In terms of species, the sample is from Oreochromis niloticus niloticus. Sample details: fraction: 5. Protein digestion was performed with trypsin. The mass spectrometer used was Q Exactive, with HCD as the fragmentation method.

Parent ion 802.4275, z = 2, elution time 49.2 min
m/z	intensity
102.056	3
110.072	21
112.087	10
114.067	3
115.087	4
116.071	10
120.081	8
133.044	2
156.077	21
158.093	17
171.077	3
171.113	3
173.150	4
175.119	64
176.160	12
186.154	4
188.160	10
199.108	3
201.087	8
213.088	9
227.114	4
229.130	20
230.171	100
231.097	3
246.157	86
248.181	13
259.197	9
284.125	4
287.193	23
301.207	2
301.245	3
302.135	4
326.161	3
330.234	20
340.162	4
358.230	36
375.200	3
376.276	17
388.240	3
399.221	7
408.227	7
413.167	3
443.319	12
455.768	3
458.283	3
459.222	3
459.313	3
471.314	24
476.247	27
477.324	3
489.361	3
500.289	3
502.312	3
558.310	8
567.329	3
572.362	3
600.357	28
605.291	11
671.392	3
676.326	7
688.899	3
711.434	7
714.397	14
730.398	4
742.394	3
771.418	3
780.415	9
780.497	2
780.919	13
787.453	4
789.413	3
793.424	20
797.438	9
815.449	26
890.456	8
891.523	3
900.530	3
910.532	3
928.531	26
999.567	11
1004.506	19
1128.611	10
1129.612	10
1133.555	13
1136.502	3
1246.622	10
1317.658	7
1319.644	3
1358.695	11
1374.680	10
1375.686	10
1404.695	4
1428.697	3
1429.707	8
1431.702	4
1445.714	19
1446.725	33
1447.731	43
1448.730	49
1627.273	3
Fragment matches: y1 +R 175.119; y2 +A 246.157; y3 +E 375.200; y4 +T 476.247; y5 +E 605.291; y6 +A 676.326; y7 +L 789.413; y8 +T 890.456; y9 +N 1004.506; y10 +E 1133.555; y11 +L 1246.622; y12 +A 1317.658; b1 +[TMT6plex]-G 287.193; b2 +A 358.230; b3 +L 471.314; b4 +E 600.357; b5 +N 714.397; b6 +T 815.449; b7 +L 928.531; b8 +A 999.567; b9 +E 1128.611; b11 +TE 1358.695; y1-NH3 158.093; y2-NH3 229.130; y4-NH3 459.222; b6-H2O 797.438; a1 259.197; a2 330.234; a3 443.319; a4 572.362; a6 787.453; precursor-H2O^2 793.424; internal AE 201.087; internal ET-H2O 213.088; internal ET 231.097; internal AET-H2O 284.125; internal AET 302.135; immonium E 102.056; immonium R-NH3 112.087; intact tag 230.171; b9 M+1 1129.612
Peptide: [TMT6plex]-GALENTLAETEAR
Probability: 0.99
Modified residues: a TMT 6/10/11-plex tag on the N-terminus; Elemental formula: C64[13C]4H115N18[15N]O25; Monoisotopic mass: 1602.8416 Da; Mass error: -0.7 ppm; Matched intensity: 62%; Bond coverage: 12 of 12; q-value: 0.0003; Organism: Oreochromis niloticus; Measured neutral mass: 1602.840 Da; Order not shown by the fragments: none